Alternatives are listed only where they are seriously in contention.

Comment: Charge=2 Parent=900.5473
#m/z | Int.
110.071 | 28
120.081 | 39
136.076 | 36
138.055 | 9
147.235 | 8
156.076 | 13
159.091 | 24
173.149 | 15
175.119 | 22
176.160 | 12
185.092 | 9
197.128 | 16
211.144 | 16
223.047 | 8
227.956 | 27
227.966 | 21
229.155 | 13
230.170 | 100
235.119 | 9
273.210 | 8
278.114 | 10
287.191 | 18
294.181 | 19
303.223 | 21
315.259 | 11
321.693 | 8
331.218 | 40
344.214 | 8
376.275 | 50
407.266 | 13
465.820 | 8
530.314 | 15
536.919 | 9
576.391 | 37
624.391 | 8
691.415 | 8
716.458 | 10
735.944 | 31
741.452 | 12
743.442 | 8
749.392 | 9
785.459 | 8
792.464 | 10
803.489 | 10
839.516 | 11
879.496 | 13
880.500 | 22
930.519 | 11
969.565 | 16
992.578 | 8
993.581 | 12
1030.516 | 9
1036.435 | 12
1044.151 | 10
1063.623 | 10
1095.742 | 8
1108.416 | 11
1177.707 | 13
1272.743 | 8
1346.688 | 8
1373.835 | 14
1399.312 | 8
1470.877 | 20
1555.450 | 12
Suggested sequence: [+229.1629]-TPPVLAISTDSLK[+229.1629]
Est. probability: 99%
Calculated monoisotopic mass: 1799.0810 Da; Precursor mass error: -0.5 ppm; Intensity explained: 29%; Backbone bonds with an ion: 9 of 12; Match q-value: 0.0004; Neutral mass: 1799.080 Da
Matched peaks:
230.170: whole tag
303.223: a1
331.218: b1
376.275: y1
576.391: y3
624.391: b4
691.415: y4
792.464: y5
879.496: y6
992.578: y7
1063.623: y8

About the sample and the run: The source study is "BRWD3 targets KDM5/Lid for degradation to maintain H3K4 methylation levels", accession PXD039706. Biological source: Drosophila melanogaster. Experimental condition: material: embryos; time: 18-24 h after egg laying; extract: anti-HA immunoprecipitation; mixed conditions: BRWD3-HA IP and Oregon-R control IP, 3 replicates each. Digestion: trypsin. The measurements used Orbitrap Fusion as the mass spectrometer and HCD for fragmentation.